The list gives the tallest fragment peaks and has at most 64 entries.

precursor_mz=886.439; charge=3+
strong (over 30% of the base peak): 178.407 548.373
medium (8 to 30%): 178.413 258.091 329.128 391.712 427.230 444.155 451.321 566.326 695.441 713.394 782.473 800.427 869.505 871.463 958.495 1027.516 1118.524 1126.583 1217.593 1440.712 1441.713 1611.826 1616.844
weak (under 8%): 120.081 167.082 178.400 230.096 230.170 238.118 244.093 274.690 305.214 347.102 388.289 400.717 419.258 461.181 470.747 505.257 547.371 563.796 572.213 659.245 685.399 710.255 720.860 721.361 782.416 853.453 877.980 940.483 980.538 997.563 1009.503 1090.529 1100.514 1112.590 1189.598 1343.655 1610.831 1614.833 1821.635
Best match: (tmtpro)-NFFSASC(cam)VPC(cam)ADQSSFPK(tmtpro) (prob. 99%)
Modifications: a TMTpro tag on the N-terminus, carbamidomethylation on C7, carbamidomethylation on C10 and a TMTpro tag on K18; Molecular formula: C105[13C]14H179N25[15N]4O35S2; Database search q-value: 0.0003; Protein: Serotransferrin (TF, Q29443); Location: 170-187; Organism: Bos taurus; Measured neutral mass: 2656.295 Da; Termini: one end was not made by the enzyme; Order taken from the database: C10-A11
Peak identities: 451.321 (y1), 548.373 (y2), 274.690 (y2++), 695.441 (y3), 782.473 (y4), 869.505 (y5), 997.563 (y6), 1112.590 (y7), 1343.655 (y9), 1440.712 (y10), 720.860 (y10++), 419.258 (b1), 566.326 (b2), 713.394 (b3), 800.427 (b4), 871.463 (b5), 958.495 (b6), 1118.524 (b7), 1217.593 (b8), 980.538 (y6-NH3), 782.416 (b4-H2O), 853.453 (b5-H2O), 940.483 (b6-H2O), 1100.514 (b7-H2O), 685.399 (a3), 1090.529 (a7), 1189.598 (a8), 230.096 (internal PC(cam)-CO), 244.093 (internal DQ), 258.091 (internal PC(cam)), 329.128 (internal PC(cam)A), 347.102 (internal C(cam)AD), 444.155 (internal PC(cam)AD), 572.213 (internal PC(cam)ADQ), 659.245 (internal PC(cam)ADQS), 120.081 (immonium F), 305.214 (intact tag), 1441.713 (y10 iso1)

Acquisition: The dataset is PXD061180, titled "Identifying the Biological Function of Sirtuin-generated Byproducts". Species sampled: Homo sapiens. Sample conditions: strain: HCT116; material: cell lysate; extract: soluble fraction after 48-58 °C heat gradient; multiplexed treatments: water control, O-acetyl-ADP-ribose, ADP-ribose, nicotinamide, NAD, AMP (1 mM each). enzyme=trypsin. Spectra were recorded on Orbitrap Fusion Lumos using HCD fragmentation.